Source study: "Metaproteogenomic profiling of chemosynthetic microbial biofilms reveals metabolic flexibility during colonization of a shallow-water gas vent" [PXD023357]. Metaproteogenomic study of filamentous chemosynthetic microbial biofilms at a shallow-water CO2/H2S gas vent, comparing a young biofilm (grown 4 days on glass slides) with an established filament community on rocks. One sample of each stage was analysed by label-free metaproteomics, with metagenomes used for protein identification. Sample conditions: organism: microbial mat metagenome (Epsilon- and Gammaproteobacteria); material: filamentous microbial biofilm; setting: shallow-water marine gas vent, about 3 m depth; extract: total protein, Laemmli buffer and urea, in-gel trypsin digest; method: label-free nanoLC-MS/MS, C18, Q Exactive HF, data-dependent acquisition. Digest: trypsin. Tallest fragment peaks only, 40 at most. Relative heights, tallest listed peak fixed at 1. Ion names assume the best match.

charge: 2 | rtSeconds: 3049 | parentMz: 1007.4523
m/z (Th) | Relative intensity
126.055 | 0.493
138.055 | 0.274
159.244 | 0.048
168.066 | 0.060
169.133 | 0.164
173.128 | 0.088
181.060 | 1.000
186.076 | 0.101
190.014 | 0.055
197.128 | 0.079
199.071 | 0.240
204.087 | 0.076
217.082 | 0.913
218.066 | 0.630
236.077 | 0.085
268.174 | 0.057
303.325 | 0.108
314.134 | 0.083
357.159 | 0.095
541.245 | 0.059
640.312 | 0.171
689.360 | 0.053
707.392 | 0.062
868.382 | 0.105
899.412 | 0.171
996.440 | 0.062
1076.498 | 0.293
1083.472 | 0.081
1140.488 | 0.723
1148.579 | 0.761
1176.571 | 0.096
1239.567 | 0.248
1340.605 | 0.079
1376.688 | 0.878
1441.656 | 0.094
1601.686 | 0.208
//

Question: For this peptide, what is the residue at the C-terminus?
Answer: The residue is arginine (R).

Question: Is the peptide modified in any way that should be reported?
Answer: Yes. Modification entry: carbamidomethylation on C5 and oxidation on M17.

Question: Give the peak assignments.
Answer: y8 = 868.38 | y9 = 996.44 | y10 = 1083.47 | y11 = 1140.49 | y12 = 1239.57 | y13 = 1340.61 | y14 = 1441.66 | y15 = 1601.69 | y17(2+) = 899.41 | b2 = 217.08 | b3 = 314.13 | y7-CH4SO = 689.36 | y11-CH4SO = 1076.50 | b2-H2O = 199.07 | int PVC[Carbamidomethyl] = 357.16

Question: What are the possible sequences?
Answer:
1. SEPVC[Carbamidomethyl]TTVGSQDTTGAM[Oxidation]TR 90%